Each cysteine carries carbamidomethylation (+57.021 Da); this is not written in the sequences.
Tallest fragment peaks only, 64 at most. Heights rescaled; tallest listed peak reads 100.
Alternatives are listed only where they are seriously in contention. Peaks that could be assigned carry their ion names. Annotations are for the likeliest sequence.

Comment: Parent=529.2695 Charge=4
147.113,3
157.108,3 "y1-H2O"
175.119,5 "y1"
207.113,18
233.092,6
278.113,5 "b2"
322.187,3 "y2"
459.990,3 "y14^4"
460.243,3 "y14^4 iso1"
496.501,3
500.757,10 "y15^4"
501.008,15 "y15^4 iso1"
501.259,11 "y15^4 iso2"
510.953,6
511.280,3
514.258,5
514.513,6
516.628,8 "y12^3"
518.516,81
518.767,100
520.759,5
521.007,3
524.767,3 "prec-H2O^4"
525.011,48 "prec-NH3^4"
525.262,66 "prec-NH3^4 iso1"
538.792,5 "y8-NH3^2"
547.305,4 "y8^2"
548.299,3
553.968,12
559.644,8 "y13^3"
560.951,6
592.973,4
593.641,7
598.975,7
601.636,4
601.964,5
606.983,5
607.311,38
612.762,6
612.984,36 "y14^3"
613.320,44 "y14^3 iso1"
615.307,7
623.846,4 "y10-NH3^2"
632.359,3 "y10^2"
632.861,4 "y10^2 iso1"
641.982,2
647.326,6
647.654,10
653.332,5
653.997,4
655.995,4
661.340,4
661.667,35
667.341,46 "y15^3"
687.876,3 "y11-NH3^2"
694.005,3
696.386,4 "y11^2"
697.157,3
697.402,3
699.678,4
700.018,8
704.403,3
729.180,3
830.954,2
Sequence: (carb)-AYCERQGLSMRQIRFR, probability 99%
Calculated monoisotopic mass: 2113.0422 Da; Error: +3.2 ppm; Explained intensity: 44%

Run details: The origin of the sample is Homo sapiens. Sample conditions: strain: U2OS; treatment: hydroxyurea; time: 24 h; extract: His10-SUMO-2 conjugate purification (denaturing). Proteolysis: trypsin. Fragmented using HCD.